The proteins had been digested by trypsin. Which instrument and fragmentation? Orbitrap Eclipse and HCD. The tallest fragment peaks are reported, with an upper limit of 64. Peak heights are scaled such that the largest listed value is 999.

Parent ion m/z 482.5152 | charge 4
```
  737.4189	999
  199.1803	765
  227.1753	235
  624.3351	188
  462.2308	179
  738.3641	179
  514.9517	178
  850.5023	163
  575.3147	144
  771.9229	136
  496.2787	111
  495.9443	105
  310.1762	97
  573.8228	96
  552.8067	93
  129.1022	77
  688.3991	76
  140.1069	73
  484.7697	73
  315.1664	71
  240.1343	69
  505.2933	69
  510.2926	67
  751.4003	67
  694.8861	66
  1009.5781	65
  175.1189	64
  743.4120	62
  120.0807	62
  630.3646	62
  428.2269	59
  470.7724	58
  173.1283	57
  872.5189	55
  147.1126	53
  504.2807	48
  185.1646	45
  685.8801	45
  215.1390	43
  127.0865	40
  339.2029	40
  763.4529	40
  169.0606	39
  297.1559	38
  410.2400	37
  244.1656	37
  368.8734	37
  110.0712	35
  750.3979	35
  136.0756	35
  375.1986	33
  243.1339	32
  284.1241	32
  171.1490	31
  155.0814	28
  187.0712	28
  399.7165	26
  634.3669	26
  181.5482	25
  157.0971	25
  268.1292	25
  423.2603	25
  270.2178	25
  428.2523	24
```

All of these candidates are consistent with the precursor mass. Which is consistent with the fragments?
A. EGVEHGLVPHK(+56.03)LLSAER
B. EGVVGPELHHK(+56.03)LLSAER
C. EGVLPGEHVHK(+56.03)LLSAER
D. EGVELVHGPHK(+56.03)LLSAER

B.

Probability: 0.90
Ion assignments: 110.07 (H immonium), 169.06 (b2-H2O), 175.12 (y1), 187.07 (b2), 268.13 (b3-H2O), 284.12 (internal GPE), 375.20 (y3), 428.25 (y7-NH3++), 462.23 (y4), 495.94 (y12+++), 496.28 (y12+++ isotope), 505.29 (y8++), 514.95 (y13+++), 573.82 (y9++), 575.31 (y5), 630.36 (y10++), 685.88 (y11-H2O++), 688.40 (y6), 694.89 (y11++), 743.41 (y12++), 771.92 (y13++), 872.52 (y7), 1009.58 (y8)